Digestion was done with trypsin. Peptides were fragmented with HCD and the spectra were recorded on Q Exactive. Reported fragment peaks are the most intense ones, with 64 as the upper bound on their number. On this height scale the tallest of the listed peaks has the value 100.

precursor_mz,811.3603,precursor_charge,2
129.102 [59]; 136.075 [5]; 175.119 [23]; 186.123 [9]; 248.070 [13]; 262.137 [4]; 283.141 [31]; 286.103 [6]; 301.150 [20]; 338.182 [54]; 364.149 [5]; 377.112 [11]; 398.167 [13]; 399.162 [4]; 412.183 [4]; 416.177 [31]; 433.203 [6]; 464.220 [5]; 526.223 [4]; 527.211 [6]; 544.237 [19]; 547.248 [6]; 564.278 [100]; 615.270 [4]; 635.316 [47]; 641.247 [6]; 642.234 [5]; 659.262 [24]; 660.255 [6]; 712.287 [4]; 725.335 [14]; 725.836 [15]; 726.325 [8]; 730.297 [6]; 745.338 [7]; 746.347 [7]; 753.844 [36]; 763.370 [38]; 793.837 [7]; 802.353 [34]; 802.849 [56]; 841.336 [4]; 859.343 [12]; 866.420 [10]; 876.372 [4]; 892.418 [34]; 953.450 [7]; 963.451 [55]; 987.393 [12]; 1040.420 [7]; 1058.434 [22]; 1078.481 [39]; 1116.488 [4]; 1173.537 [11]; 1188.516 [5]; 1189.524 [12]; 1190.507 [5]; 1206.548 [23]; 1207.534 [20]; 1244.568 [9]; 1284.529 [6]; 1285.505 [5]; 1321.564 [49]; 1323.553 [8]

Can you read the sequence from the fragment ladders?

For the precursor at m/z 811.3603 in charge state 2+, the neutral mass is 1620.706 Da.

With water plus a proton (19.018) as the starting point, the y ladder from the C-terminus reads:
y1 175.119: +156.101 = R
y2 338.182: +163.063 = Y
y4 564.278: +226.096 = possibly E + P (order not shown)
y5 635.316: +71.038 = A
y6 763.370: +128.054 = Q
y7 892.418: +129.048 = E
y8 963.451: +71.033 = A
y9 1078.481: +115.030 = D
y10 1206.548: +128.067 = Q
y11 1321.564: +115.016 = D
Step from the final y ion to the whole peptide (MH+): 300.15 = a gap that this step does not resolve

b ladder from the N-terminus, baseline proton = 1.007:
b? 301.150: +300.143 = a gap that this step does not resolve
b? 416.177: +115.027 = D
b? 544.237: +128.060 = Q
b? 659.262: +115.025 = D
b? 730.297: +71.035 = A
b? 859.343: +129.046 = E
b? 987.393: +128.050 = Q
b? 1058.434: +71.041 = A
b? 1284.529: +226.095 = possibly E + P (order not shown)
Last b ion to whole peptide (MH+, less water): 319.17 = possibly R + Y (order not shown)

These steps get as far as [300.143]DQDAEQA[226.095]YR, leaving the gaps open.

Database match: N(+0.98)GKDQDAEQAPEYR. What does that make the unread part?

- N(+0.98)GK: calculated 300.143, observed 300.143
- PE: calculated 226.095, observed 226.095
The whole peptide comes to 1620.702 Da, against 1620.706 measured.

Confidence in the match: 0.99
Fragment assignments: y_1 (175.119); y_2 (338.182); y_4 (564.278); y_5 (635.316); y_6 (763.370); y_7 (892.418); y_8 (963.451); y_9 (1078.481); y_10 (1206.548); y_11 (1321.564); y_12 2+ (725.335); y_13 2+ (753.844); b_3 (301.150); b_4 (416.177); b_5 (544.237); b_6 (659.262); b_7 (730.297); b_8 (859.343); b_9 (987.393); b_10 (1058.434); b_12 (1284.529); y_4-NH3 (547.248); y_6-NH3 (746.347); y_10-H2O (1188.516); y_10-NH3 (1189.524); y_13-NH3 2+ (745.338); b_3-H2O (283.141); b_4-H2O (398.167); b_5-H2O (526.223); b_5-NH3 (527.211); b_6-H2O (641.247); b_6-NH3 (642.234); b_7-H2O (712.287); b_8-H2O (841.336); b_10-H2O (1040.420); p-H2O 2+ (802.353); p-NH3 2+ (802.849); internal GK (186.123); immonium Y (136.075); y_12 2+ isotope (725.836)